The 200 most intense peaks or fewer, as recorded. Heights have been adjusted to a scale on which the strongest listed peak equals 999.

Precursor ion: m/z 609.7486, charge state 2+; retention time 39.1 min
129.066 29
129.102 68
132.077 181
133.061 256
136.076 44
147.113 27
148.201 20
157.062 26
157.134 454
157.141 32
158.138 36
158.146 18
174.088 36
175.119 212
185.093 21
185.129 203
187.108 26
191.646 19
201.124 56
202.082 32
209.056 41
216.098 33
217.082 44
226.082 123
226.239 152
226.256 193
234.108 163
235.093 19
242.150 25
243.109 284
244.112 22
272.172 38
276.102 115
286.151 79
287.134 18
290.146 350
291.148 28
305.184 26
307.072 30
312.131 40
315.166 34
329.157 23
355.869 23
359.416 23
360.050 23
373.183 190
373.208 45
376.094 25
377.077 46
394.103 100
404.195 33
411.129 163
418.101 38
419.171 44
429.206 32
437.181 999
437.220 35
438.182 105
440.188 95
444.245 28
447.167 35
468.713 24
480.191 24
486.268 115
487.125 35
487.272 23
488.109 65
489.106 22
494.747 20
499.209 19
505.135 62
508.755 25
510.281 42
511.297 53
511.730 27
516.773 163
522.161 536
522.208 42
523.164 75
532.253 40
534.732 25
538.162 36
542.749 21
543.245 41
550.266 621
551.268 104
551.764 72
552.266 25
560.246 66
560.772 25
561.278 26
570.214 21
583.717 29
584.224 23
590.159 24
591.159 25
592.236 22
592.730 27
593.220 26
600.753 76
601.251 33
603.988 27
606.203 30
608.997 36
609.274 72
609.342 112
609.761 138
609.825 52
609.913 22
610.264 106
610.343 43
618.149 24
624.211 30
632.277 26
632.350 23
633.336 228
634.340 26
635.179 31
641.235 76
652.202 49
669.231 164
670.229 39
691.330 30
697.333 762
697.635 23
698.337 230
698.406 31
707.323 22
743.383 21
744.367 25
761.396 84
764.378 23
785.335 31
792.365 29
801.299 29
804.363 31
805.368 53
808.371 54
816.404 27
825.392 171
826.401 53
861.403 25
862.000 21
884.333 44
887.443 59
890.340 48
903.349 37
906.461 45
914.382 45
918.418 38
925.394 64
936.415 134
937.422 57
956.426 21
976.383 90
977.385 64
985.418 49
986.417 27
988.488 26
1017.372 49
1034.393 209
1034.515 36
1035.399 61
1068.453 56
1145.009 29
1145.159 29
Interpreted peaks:
175.119 → y1 +R
290.146 → y2 +D
437.181 → y3 +M(ox)
550.266 → y4 +I
697.333 → y5 +F
825.392 → y6 +Q
976.383 → y7 +C(triox)
243.109 → b2 +NQ
394.103 → b3 +C(triox)
522.161 → b4 +Q
669.231 → b5 +F
373.183 → y3-CH4SO
419.171 → y3-H2O
486.268 → y4-CH4SO
532.253 → y4-H2O
633.336 → y5-CH4SO
761.396 → y6-CH4SO
808.371 → y6-NH3
404.195 → y6-H2O++
226.082 → b2-NH3
376.094 → b3-H2O
377.077 → b3-NH3
505.135 → b4-NH3
652.202 → b5-NH3
641.235 → a5
244.112 → b2 isotope
291.148 → y2 isotope
438.182 → y3 isotope
487.272 → y4-CH4SO isotope
523.164 → b4 isotope
551.268 → y4 isotope
552.266 → y4 2nd isotope
634.340 → y5-CH4SO isotope
670.229 → b5 isotope
698.337 → y5 isotope
826.401 → y6 isotope
977.385 → y7 isotope
Shortlist:
* NQC(triox)QFIM(ox)DR, high, 90%
Molecular formula: C47H75N15O19S2 | Intensity explained: 48% | Neutral mass: 1217.483 Da

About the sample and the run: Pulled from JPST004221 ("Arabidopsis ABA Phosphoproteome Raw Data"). This sample is of Arabidopsis thaliana origin. Sample details: strain: Col-0; genotype: wild type; material: root; treatment: abscisic acid (ABA); dose: 50 µM; time: 0 min; extract: phosphopeptide enrichment (HAMMOC). Cleavage enzyme: trypsin. Mass spectrometer Q Exactive, fragmentation HCD.